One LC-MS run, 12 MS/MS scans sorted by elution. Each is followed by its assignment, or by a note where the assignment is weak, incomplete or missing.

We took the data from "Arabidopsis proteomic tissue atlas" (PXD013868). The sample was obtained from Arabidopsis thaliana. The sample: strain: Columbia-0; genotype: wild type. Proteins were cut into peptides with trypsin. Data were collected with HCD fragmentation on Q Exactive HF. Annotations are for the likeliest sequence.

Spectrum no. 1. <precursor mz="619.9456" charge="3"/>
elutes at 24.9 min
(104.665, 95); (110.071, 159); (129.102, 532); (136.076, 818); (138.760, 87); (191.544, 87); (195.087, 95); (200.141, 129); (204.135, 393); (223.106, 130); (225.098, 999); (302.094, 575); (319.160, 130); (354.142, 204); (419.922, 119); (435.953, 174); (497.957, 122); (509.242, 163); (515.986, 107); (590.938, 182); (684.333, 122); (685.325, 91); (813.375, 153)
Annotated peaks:
204.135,y2 +GK
319.160,y3 +D
684.333,y6 +VEH
813.375,y7 +E
590.938,y15(3+)
225.098,b2 +SH
354.142,b3 +E
129.102,y1-18
110.071,immonium H
136.076,immonium Y
Call: SHEVKDEGYEVEHDGK (prob. 0.90)
Modifications: none; Order not shown by the fragments: V4-Y9, V11-H13, G15-K16

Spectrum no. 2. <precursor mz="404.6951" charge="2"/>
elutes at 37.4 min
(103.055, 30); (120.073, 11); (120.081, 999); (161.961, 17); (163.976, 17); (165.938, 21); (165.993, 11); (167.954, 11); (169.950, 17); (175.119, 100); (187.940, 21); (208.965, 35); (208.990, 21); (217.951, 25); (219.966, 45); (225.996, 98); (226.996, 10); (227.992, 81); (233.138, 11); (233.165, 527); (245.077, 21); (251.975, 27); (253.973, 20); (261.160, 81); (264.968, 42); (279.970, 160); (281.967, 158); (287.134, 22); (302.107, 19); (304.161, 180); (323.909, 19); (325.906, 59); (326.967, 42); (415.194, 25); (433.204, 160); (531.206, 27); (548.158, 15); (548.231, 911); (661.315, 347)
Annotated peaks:
261.160,y2 +NK
433.204,b4
548.231,b5 +D
415.194,b4-18
120.081,immonium F
Call: EVFGDNK (prob. 0.45)

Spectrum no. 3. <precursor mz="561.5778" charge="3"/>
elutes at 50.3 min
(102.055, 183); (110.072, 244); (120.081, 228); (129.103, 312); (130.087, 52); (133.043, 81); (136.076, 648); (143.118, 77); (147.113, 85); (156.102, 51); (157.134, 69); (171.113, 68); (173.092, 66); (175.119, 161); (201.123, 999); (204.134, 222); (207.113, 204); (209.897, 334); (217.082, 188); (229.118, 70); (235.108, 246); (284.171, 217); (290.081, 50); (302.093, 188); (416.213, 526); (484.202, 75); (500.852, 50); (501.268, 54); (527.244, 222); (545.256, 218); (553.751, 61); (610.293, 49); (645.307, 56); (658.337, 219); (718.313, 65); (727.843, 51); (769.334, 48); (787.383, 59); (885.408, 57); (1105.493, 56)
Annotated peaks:
147.113,y1 +K
204.134,y2 +G
416.213,y4 +PD
545.256,y5 +E
658.337,y6 +I
787.383,y7 +E
129.103,y1-18
130.087,y1-17
527.244,y5-18
484.202,b4-18
217.082,a2
102.055,immonium E
120.081,immonium F
133.043,immonium C(cam)
Call: DEKEFSC[Carbamidomethyl]EIEPDGK (prob. 0.90)
Modifications: carbamidomethylation on C7; From protein: Alpha-crystallin domain-containing protein 22.3 (ACD22.3, Q84K79); Protein positions: 123-136; Order not shown by the fragments: D1-C7, P11-D12

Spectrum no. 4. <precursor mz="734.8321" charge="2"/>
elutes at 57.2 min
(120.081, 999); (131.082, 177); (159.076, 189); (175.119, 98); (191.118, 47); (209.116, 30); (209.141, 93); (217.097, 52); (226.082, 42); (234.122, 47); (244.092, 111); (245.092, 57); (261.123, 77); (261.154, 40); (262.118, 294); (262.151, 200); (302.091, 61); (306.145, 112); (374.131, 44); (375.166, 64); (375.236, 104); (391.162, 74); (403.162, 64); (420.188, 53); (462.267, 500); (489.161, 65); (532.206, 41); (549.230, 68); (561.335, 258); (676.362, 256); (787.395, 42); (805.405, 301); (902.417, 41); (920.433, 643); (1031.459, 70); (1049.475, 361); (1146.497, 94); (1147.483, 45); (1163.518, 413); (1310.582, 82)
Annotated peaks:
175.119,y1 +R
262.151,y2 +S
375.236,y3 +L
462.267,y4 +S
561.335,y5 +V
676.362,y6 +D
805.405,y7 +E
920.433,y8 +D
1049.475,y9 +E
1163.518,y10 +N
1310.582,y11 +F
159.076,b2 +SA
306.145,b3 +F
420.188,b4 +N
549.230,b5 +E
787.395,y7-18
902.417,y8-18
1031.459,y9-18
1146.497,y10-17
403.162,b4-17
532.206,b5-17
131.082,a2
226.082,int. NE-18
234.122,int. FN-28
244.092,int. NE
262.118,int. FN
391.162,int. FNE
120.081,immonium F
Call: SAFNEDEDVSLSR (prob. 0.99)
Modifications: none; Order not shown by the fragments: S1-A2

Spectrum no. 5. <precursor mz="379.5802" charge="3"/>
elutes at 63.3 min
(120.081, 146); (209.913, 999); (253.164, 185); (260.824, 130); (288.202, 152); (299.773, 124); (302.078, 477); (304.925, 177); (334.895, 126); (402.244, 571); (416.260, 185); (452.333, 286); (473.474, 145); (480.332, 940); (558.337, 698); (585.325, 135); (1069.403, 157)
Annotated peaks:
288.202,y2 +IR
402.244,y3 +N
558.337,y5 +GV
480.332,b4
253.164,b2-17
416.260,b8-18(2+)
452.333,a4
Call: LRPLVGVNIR (prob. 0.90)
Modifications: none; Order not shown by the fragments: L1-L4, G6-V7, I9-R10

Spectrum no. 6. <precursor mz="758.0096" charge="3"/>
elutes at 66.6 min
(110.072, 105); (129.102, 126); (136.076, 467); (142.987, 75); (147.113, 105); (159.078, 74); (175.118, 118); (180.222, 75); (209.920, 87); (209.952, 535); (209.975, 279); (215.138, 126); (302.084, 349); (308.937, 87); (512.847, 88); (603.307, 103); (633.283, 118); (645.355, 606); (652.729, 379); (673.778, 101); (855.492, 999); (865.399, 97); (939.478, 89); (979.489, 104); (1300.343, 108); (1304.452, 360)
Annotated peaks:
147.113,y1 +K
645.355,y6
855.492,y8 +PL
1304.452,b11
652.729,b11(2+)
129.102,y1-18
110.072,immonium H
Call: HM[Oxidation]IEDDC[Carbamidomethyl]TDNGIPLPNVTSK (prob. 0.60)

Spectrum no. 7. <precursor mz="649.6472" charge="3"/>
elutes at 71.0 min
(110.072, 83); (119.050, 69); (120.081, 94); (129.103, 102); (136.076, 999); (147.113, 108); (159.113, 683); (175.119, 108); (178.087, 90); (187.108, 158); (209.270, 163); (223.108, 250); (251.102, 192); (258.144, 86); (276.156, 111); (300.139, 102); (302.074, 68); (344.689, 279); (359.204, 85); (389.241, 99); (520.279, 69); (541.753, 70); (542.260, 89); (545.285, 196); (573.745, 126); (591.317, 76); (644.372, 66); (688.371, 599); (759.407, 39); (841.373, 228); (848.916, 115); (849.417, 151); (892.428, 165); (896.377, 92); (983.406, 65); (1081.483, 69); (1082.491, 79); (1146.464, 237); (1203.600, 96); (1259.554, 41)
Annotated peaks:
147.113,y1 +K
276.156,y2 +E
389.241,y3 +I
520.279,y4 +M
591.317,y5 +A
688.371,y6 +P
344.689,y6(2+)
1203.600,y11
848.916,y15(2+)
892.428,y16(2+) +S
251.102,b2 +YS
1146.464,b10
573.745,b10(2+)
1259.554,b11 +I
129.103,y1-18
258.144,y2-18
223.108,a2
300.139,int. PAM
110.072,immonium H
136.076,immonium Y
849.417,y15(2+)+i
Call: YSINEHGTEDIPAMIEK (prob. 0.90)
Modifications: none; Order not shown by the fragments: I3-H6, G7-D10

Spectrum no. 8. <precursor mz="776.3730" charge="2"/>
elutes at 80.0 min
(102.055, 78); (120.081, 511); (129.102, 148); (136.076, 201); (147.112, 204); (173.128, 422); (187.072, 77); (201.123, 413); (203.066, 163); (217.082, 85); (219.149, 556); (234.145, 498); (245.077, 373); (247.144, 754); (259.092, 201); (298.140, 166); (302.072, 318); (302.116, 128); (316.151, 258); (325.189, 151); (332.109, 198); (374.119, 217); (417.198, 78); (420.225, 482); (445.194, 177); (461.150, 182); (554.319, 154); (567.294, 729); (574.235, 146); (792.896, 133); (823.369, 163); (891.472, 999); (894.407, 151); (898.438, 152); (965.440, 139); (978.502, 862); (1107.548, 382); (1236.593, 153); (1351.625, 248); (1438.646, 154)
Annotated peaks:
147.112,y1 +K
234.145,y2 +S
420.225,y3 +W
567.294,y4 +F
891.472,y7 +PNI
978.502,y8 +S
1107.548,y9 +E
1236.593,y10 +E
1351.625,y11 +D
1438.646,y12 +S
201.123,b2 +LS
316.151,b3 +D
445.194,b4 +E
574.235,b5 +E
129.102,y1-18
298.140,b3-18
173.128,a2
417.198,a4
203.066,int. SD
217.082,int. ES
245.077,int. DE
259.092,int. EE
325.189,int. PNI
332.109,int. SDE
374.119,int. DEE
461.150,int. SDEE
102.055,immonium E
120.081,immonium F
Call: LSDEESPNIFWSK (prob. 0.99)
Modifications: none; Order not shown by the fragments: P7-I9

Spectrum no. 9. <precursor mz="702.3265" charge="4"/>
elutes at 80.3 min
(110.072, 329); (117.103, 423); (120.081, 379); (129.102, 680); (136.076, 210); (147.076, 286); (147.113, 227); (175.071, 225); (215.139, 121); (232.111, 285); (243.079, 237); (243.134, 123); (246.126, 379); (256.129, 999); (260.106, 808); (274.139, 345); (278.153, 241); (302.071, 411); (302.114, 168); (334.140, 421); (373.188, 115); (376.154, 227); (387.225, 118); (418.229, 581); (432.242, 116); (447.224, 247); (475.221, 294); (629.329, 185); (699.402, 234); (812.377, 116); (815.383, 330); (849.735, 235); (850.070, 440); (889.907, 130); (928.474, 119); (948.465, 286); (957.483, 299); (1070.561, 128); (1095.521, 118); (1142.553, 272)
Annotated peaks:
147.113,y1 +K
418.229,y4 +PSS
948.465,y9
1095.521,y10 +F
849.735,y23(3+)
260.106,b2 +VC[Carbamidomethyl]
373.188,b3 +I
1142.553,b10
129.102,y1-18
232.111,a2
110.072,immonium H
120.081,immonium F
136.076,immonium Y
850.070,y23(3+)+i
Call: VC[Carbamidomethyl]IEAGYHVLDESTHFSSDLQPSSK (prob. 0.90)
Modifications: carbamidomethylation on C2; From protein: Multiple C2 domain and transmembrane region protein 6 (MCTP6, Q9SKA3); Protein positions: 590-614; Order not shown by the fragments: V1-C2, E4-L10, D11-H15, S17-Q21, P22-S24
Likely also present: FGEIEEGPLGLDK (2+, m/z 702.36): b3 334.140, y4 432.242, b4 447.224, y7 699.402, y9 957.483

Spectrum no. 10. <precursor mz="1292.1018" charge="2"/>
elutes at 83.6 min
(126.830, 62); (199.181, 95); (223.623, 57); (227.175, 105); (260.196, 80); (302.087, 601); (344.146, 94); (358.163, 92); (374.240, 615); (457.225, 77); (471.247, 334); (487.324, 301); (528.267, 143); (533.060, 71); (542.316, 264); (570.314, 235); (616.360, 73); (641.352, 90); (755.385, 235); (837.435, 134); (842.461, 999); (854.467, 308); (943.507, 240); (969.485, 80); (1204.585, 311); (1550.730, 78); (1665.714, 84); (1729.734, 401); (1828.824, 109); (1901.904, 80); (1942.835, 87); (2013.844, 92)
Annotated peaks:
260.196,y2 +IK
374.240,y3 +N
487.324,y4 +L
616.360,y5 +E
842.461,y7 +PE
943.507,y8 +T
1204.585,y10 +NM[Oxidation]
1729.734,y14
1828.824,y15 +V
1942.835,y16 +N
227.175,b2 +LL
471.247,b4 +ED
570.314,b5 +V
641.352,b6 +A
755.385,b7 +N
854.467,b8 +V
969.485,b9 +D
837.435,b8-17
199.181,a2
542.316,a5
344.146,int. EDV
358.163,int. LED
457.225,int. LEDV
Call: LLEDVANVDC[Carbamidomethyl]SYNM[Oxidation]TPEELNIK (prob. 0.99)
Modifications: carbamidomethylation on C10 and oxidation on M14; From protein: D-3-phosphoglycerate dehydrogenase 1, chloroplastic (PGDH1, O49485); Protein positions: 77-98; Order not shown by the fragments: E3-D4, C10-Y12, N13-M14, P16-E17, I21-K22

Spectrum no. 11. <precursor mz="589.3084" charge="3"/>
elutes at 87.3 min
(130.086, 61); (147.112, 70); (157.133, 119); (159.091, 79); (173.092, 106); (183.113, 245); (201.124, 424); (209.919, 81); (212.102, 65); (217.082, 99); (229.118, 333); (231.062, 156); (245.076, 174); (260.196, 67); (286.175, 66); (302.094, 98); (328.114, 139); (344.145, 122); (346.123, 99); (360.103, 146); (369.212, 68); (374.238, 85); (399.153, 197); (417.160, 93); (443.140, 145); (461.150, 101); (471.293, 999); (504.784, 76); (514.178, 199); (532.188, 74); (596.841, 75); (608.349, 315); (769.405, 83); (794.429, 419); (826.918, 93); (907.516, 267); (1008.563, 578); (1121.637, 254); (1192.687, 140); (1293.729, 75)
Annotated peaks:
147.112,y1 +K
260.196,y2 +L
374.238,y3 +N
471.293,y4 +P
608.349,y5 +H
794.429,y6 +W
907.516,y7 +L
1008.563,y8 +T
504.784,y8(2+)
1121.637,y9 +L
1192.687,y10 +A
596.841,y10(2+)
1293.729,y11 +T
769.405,y13(2+) +DE
826.918,y14(2+) +D
229.118,b2 +ID
344.145,b3 +D
130.086,y1-17
201.124,a2
173.092,int. TA
212.102,int. PN
217.082,int. DE-28
231.062,int. DD
245.076,int. DE
286.175,int. TAL
328.114,int. DET-18
346.123,int. DET
360.103,int. DDE
417.160,int. DETA
461.150,int. DDET
159.091,immonium W
Call: IDDETALTLWHPNLK (prob. 0.99)
Modifications: none; From protein: Probable fructokinase-1 (At2g31390, Q9SID0); Protein positions: 214-228; Order not shown by the fragments: none

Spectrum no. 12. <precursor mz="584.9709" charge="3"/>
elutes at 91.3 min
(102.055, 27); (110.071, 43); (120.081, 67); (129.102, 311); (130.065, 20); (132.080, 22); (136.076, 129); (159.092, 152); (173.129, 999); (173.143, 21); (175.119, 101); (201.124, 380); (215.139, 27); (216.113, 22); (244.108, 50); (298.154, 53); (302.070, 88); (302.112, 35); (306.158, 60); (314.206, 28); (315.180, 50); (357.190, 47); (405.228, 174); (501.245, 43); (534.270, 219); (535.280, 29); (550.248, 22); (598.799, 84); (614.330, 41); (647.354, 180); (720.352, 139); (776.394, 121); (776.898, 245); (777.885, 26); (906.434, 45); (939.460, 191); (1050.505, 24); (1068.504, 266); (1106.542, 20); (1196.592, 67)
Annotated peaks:
175.119,y1 +R
306.158,y2 +M
405.228,y3 +V
534.270,y4 +E
647.354,y5 +L
776.394,y6 +E
939.460,y7 +Y
1068.504,y8 +E
1196.592,y9 +K
598.799,y9(2+)
720.352,y11(2+) +GW
776.898,y12(2+) +L
201.124,b2 +SL
314.206,b3 +L
1106.542,b9
315.180,y5-18(2+)
1050.505,y8-18
173.129,a2
216.113,int. GW-28
244.108,int. GW
357.190,int. LGW
501.245,int. GWKE
550.248,int. KEYE
102.055,immonium E
136.076,immonium Y
159.092,immonium W
Call: SLLGWKEYELEVMR (prob. 0.99)
Modifications: none; Order not shown by the fragments: S1-L2, G4-W5